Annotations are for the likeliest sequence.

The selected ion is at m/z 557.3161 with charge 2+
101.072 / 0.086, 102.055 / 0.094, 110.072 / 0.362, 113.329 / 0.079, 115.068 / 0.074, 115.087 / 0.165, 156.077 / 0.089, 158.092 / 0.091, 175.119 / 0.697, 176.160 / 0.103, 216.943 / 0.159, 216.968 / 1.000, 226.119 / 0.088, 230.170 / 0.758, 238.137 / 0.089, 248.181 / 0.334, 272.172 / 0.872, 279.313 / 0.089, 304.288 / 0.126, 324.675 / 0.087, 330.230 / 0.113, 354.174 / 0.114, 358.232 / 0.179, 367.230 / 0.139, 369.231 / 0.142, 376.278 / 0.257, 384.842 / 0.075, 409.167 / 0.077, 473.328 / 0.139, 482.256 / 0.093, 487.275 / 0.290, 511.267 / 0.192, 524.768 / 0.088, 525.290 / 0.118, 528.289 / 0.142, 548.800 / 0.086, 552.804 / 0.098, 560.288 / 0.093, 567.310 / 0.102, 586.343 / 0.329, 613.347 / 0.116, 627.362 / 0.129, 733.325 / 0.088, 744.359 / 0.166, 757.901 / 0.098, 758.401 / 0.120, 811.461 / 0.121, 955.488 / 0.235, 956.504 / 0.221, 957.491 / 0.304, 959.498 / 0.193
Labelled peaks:
101.072	imm Q
102.055	imm E
158.092	y1-NH3
175.119	y1
230.170	whole tag
358.232	b1
487.275	b2
511.267	y4-NH3
528.289	y4
548.800	p-NH3^2
586.343	b3
627.362	y5
811.461	b5
Best hit: (tmt)-QEVPQQR
P(correct): 95%
PTMs: a TMT 6/10/11-plex tag on the N-terminus
Formula: C44[13C]4H81N14[15N]O15
Monoisotopic mass: 1112.6141 Da
Matched intensity: 32%
Cleavages seen: 5 of 6
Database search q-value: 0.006
Stretches of unproven order: P4-Q5

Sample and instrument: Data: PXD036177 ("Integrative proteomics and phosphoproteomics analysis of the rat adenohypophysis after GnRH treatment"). Organism of origin: Rattus norvegicus. Recorded for this sample: material: adenohypophysis; multiplexed conditions: negative control and GnRH (gonadorelin) treated. Proteins were proteolysed with trypsin. The peptide ions were fragmented by HCD; the mass spectrometer was Q Exactive HF.